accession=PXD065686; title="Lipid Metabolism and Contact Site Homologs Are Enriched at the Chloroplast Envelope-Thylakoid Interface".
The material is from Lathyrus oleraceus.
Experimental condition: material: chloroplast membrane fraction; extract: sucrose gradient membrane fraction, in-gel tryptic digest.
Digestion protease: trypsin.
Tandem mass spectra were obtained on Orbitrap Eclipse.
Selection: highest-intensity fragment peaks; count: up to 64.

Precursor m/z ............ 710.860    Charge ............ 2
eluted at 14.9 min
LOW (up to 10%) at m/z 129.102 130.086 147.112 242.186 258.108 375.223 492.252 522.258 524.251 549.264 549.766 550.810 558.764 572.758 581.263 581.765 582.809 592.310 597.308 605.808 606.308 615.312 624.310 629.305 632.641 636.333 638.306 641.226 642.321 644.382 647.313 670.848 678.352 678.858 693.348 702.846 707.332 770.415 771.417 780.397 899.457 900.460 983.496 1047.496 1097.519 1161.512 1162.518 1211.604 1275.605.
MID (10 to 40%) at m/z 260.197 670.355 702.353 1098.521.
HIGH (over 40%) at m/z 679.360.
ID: AGELRDKEM[+15.9949]DLK
Conf.: 99%
Mods: oxidation on M9
Molecular formula: C58H101N17O22S
Cleavages seen: 7 of 11
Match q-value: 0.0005
Observed mass: 1419.705 Da
Residues the ladder does not order: A1-E3, L4-D6
Interpreted peaks: y2 (260.197) | b6-18 (624.310) | y1 (147.112) | y1-18 (129.102) | p-64(2+) (678.858) | b10-64 (1097.519) | b6 (642.321) | y1-17 (130.086) | b10(2+) (581.263) | b10 (1161.512) | b8 (899.457) | b7 (770.415) | y3 (375.223) | b3 (258.108) | y2-18 (242.186) | y4 (522.258)